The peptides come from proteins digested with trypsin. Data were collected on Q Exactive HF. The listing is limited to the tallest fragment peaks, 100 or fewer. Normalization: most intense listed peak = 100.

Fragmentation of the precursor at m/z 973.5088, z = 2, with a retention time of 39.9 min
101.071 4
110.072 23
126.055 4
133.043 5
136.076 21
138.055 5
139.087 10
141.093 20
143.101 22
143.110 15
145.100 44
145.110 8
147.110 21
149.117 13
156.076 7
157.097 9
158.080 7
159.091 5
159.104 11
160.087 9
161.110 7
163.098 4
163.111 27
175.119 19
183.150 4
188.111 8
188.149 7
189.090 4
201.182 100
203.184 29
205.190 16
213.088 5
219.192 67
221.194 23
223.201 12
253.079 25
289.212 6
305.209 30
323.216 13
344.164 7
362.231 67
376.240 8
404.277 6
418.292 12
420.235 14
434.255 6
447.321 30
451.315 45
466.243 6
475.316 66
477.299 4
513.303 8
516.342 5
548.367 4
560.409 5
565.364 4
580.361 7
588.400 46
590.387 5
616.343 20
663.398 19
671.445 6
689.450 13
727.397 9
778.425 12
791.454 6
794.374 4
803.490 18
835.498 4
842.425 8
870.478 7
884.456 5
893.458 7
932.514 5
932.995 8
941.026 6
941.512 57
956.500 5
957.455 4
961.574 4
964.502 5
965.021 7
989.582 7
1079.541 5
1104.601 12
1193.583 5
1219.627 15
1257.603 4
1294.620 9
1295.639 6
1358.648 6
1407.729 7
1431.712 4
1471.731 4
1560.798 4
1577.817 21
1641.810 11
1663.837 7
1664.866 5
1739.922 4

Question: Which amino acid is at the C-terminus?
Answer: Lysine, symbol K.

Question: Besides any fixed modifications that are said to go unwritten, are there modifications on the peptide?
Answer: Yes: an iTRAQ 8-plex tag on the N-terminus, oxidation on M9 and an iTRAQ 8-plex tag on K11.

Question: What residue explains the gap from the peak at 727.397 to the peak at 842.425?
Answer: They sit 115.028 apart, and that matches aspartate (D) (residue mass 115.027).

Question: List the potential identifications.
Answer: (itraq8)-GIITNWDDM(ox)EK(itraq8), secure, 99%

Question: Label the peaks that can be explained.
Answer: 159.091 is imm. W; 362.231 is b1; 447.321 is a2; 451.315 is y1; 475.316 is b2; 560.409 is a3; 580.361 is y2; 588.400 is b3; 663.398 is y3-CH4SO; 671.445 is b4-H2O; 689.450 is b4; 727.397 is y3; 778.425 is y4-CH4SO; 803.490 is b5; 842.425 is y4; 893.458 is y5-CH4SO; 941.512 is p-CH4SO 2+; 957.455 is y5; 961.574 is a6; 964.502 is p-H2O 2+; 989.582 is b6; 1104.601 is b7; 1219.627 is b8; 1294.620 is y8-CH4SO; 1431.712 is b10-CH4SO; 1471.731 is y9

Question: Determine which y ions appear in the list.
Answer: y1, y2, y3, y4, y5 and y9.